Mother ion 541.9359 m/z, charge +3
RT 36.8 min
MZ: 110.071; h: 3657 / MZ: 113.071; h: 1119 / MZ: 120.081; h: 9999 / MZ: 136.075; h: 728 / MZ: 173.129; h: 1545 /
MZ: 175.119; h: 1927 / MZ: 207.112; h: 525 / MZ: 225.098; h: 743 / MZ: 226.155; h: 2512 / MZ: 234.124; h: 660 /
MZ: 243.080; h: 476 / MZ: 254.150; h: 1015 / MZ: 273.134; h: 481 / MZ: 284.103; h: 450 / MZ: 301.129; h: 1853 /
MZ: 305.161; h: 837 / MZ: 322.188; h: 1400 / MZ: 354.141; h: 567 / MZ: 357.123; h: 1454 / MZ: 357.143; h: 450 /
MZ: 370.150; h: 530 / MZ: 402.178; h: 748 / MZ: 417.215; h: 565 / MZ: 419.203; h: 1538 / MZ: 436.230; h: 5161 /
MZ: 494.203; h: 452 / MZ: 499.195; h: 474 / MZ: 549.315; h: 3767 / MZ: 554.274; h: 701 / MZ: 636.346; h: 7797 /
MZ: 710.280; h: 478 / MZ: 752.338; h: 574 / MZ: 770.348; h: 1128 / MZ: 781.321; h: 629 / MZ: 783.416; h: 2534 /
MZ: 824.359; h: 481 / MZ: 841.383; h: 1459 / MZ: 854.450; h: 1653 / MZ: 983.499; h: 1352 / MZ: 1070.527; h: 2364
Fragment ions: 175.119: y1 +R | 322.188: y2 +F | 436.230: y3 +N | 549.315: y4 +I | 636.346: y5 +S | 783.416: y6 +F | 854.450: y7 +A | 983.499: y8 +E | 1070.527: y9 +S | 254.150: b2 +[Delta:H(2)C(2)]-NL | 417.215: b3 +Y | 554.274: b4 +H | 770.348: b6 +SE | 841.383: b7 +A | 305.161: y2-NH3 | 419.203: y3-NH3 | 752.338: b6-H2O | 824.359: b7-NH3 | 113.071: a1 | 226.155: a2 | 225.098: HS internal | 273.134: YH-CO internal | 301.129: YH internal | 354.141: HSE internal | 110.071: H immonium | 120.081: F immonium | 136.075: Y immonium
Possible identities:
  [Delta:H(2)C(2)]-NLYHSEAFSINFR (confidence 0.85)
Modified residues: an acetaldehyde adduct on the N-terminus | Calculated monoisotopic mass: 1622.7841 Da | Precursor mass error: +1.1 ppm | Matched intensity: 87% | From protein: Alpha-1-antiproteinase (SERPINA1, P34955) | Residues the ladder does not order: N1-L2

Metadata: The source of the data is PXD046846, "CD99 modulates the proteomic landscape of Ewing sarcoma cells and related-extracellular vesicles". The biological source of the sample is Homo sapiens. Sample conditions: strain: TC-71; material: extracellular vesicles from cell culture medium; health: Ewing sarcoma; medium: IMDM with 10% vesicle-depleted fetal bovine serum; time: 24 h conditioning; extract: RIPA lysate, tryptic digest. Proteolysis: trypsin. Which instrument? Q Exactive.